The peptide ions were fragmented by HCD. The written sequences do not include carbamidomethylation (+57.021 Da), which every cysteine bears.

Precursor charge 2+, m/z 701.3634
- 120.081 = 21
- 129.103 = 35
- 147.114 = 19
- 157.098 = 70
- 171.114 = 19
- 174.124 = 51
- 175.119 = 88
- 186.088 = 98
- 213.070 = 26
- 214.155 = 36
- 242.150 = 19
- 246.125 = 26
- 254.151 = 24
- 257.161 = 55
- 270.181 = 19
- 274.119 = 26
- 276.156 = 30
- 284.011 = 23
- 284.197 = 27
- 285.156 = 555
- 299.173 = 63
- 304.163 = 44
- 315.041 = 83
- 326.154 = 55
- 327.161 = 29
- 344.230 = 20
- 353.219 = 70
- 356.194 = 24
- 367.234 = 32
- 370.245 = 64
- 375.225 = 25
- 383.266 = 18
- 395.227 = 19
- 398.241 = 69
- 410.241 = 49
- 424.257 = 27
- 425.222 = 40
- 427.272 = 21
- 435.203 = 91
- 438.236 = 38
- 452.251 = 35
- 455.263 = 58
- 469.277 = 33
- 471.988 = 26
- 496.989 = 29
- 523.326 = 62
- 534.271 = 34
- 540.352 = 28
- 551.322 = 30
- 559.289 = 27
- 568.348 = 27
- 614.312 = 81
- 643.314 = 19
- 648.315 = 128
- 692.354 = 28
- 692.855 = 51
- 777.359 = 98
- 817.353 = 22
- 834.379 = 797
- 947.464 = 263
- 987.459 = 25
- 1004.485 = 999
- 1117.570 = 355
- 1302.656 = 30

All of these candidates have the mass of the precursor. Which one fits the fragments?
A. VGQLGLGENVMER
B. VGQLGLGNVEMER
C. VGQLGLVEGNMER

Selected: A, VGQLGLGENVMER. b and y ions matched in the spectrum: 17 for A, 15 for B and 14 for C.

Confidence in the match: high, 99%
Assignments: 129.103 a2, 157.098 b2, 171.114 int LG, 175.119 y1, 186.088 int GQ, 214.155 int QL-CO, 242.150 int QL, 257.161 a3, 284.197 int LGL, 285.156 b3, 299.173 int GQL, 304.163 y2, 356.194 int GQLG, 370.245 a4, 398.241 b4, 435.203 y3, 438.236 b5-NH3, 455.263 b5, 534.271 y4, 540.352 a6, 551.322 b6-NH3, 559.289 y10++, 568.348 b6, 614.312 y11-H2O++, 643.314 y12-NH3++, 648.315 y5, 692.354 prec-H2O++, 692.855 prec-NH3++, 777.359 y6, 817.353 y7-NH3, 834.379 y7, 947.464 y8, 987.459 y9-NH3, 1004.485 y9, 1117.570 y10, 1302.656 y12